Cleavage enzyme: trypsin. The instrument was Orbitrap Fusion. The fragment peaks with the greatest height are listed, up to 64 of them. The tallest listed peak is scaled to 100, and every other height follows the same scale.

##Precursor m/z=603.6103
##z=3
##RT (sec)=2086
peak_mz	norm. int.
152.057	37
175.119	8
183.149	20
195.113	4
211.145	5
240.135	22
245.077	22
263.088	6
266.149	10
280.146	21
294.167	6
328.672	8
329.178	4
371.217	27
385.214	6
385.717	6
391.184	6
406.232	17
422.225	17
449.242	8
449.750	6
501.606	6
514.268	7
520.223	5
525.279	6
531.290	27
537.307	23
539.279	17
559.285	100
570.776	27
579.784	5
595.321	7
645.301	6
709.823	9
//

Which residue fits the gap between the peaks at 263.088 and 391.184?
The gap is 128.096, which matches lysine (K), residue mass 128.095.

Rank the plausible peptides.
  RHQHPLQC[Carbamidomethyl]TMEKED | 0.99

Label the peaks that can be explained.
mz,ion
183.149,int PL-28
211.145,int PL
245.077,y2-18
263.088,y2
280.146,b4^2
294.167,b2
328.672,b5^2
385.214,b6^2
391.184,y3
422.225,b3
449.242,b7^2
520.223,y4
531.290,a4
559.285,b4
570.776,b9-18^2
579.784,b9^2
645.301,b10^2
709.823,b11^2

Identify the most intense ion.
Assignment for m/z 559.285: b4, i.e. the first 4 residues (RHQH), charge 1+.

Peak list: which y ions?
y2, y3 and y4.